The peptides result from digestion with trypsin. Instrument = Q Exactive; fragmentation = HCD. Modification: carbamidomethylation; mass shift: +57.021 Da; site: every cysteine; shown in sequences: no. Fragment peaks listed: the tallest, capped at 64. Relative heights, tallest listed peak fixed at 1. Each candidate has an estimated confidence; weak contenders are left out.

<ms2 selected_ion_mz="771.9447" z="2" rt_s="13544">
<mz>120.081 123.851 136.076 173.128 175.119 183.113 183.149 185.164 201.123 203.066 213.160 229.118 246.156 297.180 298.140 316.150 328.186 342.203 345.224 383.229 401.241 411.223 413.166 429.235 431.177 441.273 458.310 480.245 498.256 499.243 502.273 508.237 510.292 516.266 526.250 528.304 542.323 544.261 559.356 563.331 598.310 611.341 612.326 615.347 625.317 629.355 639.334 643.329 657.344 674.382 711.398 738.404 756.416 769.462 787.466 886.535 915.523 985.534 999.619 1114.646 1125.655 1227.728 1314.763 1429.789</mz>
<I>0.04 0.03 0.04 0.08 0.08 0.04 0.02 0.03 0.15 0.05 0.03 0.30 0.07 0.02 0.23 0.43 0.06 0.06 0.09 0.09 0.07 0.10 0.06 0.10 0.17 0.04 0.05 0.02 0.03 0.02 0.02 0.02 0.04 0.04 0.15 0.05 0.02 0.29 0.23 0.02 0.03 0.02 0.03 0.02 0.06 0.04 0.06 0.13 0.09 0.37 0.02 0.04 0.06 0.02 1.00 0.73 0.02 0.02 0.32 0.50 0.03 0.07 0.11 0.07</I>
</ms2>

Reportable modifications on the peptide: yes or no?
No, none to report.

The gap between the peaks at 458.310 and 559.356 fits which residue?
The difference is 101.046, which corresponds to threonine (T), residue mass 101.048.

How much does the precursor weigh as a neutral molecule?
By the relation M = (m/z − 1.00728) × 2, M is 1541.875 Da.

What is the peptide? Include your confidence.
IDSLDLVIDTIVAR (very strong, 99%)

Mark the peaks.
y1 (175.119), int LV-CO (185.164), a2 (201.123), int DS (203.066), int LV (213.160), b2 (229.118), y2 (246.156), b3-H2O (298.140), b3 (316.150), int DLV (328.186), int LDL (342.203), y3 (345.224), a4 (401.241), b4-H2O (411.223), b4 (429.235), int DSLD (431.177), int LDLV (441.273), y4 (458.310), a5 (516.266), b5-H2O (526.250), b5 (544.261), y5 (559.356), a6 (629.355), b6-H2O (639.334), b6 (657.344), y6 (674.382), b7-H2O (738.404), b7 (756.416), y7-H2O (769.462), y7 (787.466), y8 (886.535), y9 (999.619), y10 (1114.646), y11 (1227.728), y12 (1314.763), y13 (1429.789)

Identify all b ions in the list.
b2, b3, b4, b5, b6 and b7.

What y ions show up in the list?
y1, y2, y3, y4, y5, y6, y7, y8, y9, y10, y11, y12 and y13.

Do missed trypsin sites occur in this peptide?
No missed sites.